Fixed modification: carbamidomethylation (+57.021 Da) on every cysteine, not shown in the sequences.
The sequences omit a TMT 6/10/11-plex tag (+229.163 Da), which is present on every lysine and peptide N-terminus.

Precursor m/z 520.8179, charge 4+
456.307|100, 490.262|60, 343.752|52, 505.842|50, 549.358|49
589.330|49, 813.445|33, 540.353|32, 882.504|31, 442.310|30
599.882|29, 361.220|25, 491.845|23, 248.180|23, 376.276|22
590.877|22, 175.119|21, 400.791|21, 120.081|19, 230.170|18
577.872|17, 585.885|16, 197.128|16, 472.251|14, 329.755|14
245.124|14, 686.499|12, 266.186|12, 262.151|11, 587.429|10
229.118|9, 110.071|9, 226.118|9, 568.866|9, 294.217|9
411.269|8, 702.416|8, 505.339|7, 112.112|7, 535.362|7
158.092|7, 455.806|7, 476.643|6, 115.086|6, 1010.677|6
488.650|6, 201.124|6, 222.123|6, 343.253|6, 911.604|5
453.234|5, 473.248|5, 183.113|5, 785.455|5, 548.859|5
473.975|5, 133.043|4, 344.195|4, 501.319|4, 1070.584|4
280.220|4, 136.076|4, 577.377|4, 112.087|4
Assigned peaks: imm R-NH3 112.087; y1-NH3 158.092; y1 175.119; int. VP 197.128; int. VE-CO 201.124; int. PQ 226.118; int. VE 229.118; tag ion 230.170; y2-NH3 245.124; y2 262.151; b1²⁺ 294.217; b2²⁺ 343.752; y3-NH3 344.195; y3 361.220; b4²⁺ 456.307; y4-H2O 472.251; y4 490.262; b5²⁺ 505.842; b6-H2O²⁺ 540.353; b6²⁺ 549.358; b1 587.429; y5 589.330; b7-H2O²⁺ 590.877; b7²⁺ 599.882; b2 686.499; y6 702.416; y7 785.455; y8 882.504; b4 911.604; b5 1010.677; y10 1070.584
Peptide matches:
* KVPQVSTPT(-h2o)LVEVSR 0.85
Modified residues: dehydration on T9
Elemental formula: C88[13C]8H164N22[15N]2O26
Calculated mass: 2079.2458 Da
Explained intensity: 66%
Cleavages seen: 13 of 14
Precursor neutral mass: 2079.242 Da
Residues the ladder does not order: P3-Q4

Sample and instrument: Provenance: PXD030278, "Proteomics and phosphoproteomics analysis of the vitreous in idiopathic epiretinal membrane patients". The sample was prepared from Homo sapiens. The sample: material: vitreous humor. Proteolysis was carried out with trypsin. Which instrument and fragmentation? Orbitrap Exploris 480 and HCD.